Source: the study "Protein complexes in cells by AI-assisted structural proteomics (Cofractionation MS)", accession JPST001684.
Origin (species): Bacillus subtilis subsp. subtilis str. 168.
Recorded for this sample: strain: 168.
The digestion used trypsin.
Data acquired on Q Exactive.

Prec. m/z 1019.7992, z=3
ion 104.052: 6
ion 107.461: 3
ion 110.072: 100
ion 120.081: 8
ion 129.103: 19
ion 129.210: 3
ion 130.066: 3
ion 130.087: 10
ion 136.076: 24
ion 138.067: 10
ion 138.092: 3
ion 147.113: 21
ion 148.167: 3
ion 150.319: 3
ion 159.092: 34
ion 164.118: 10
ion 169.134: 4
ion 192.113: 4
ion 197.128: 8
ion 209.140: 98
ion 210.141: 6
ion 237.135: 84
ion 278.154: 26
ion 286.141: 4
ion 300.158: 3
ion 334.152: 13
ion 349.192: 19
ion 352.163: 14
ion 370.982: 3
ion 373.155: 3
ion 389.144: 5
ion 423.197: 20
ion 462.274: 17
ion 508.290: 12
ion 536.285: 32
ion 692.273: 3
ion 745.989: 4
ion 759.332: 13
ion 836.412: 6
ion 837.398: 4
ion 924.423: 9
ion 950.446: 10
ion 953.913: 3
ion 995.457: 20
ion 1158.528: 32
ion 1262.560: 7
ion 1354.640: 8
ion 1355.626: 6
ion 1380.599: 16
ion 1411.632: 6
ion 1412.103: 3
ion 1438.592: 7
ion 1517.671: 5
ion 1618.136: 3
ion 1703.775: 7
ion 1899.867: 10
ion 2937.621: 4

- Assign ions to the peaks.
  104.05  immonium M
110.07  immonium H
129.10  y1-H2O
130.09  y1-NH3
136.08  immonium Y
147.11  y1
159.09  immonium W
169.13  internal-PV-CO
197.13  internal-PV
209.14  a2
210.14  a2 13C
237.14  b2
278.15  y2
286.14  internal-VDA
300.16  internal-DAI
334.15  b3-H2O
349.19  y3
352.16  b3
389.14  internal-SWD
423.20  b4
462.27  y4
508.29  a5
536.29  b5
759.33  y13 2+
836.41  y8
924.42  b8
950.45  y16 2+
953.91  b16 2+
995.46  b9
1158.53  b10
1354.64  b12
1380.60  y12
1517.67  y13
1703.78  y14
1899.87  y16

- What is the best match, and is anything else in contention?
  HVDAISWDAYPVWHNDWESTADLAMK (high)

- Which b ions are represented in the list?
  b2, b3, b4, b5, b8, b9, b10, b12 and b16.

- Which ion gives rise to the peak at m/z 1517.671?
  m/z 1517.671 corresponds to y13, i.e. the last 13 residues (HNDWESTADLAMK), charge 1+.

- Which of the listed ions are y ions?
  y1, y2, y3, y4, y8, y12, y13, y14 and y16.

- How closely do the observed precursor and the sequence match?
  Using the theoretical m/z of 1019.7994, one obtains an error of -0.2 ppm.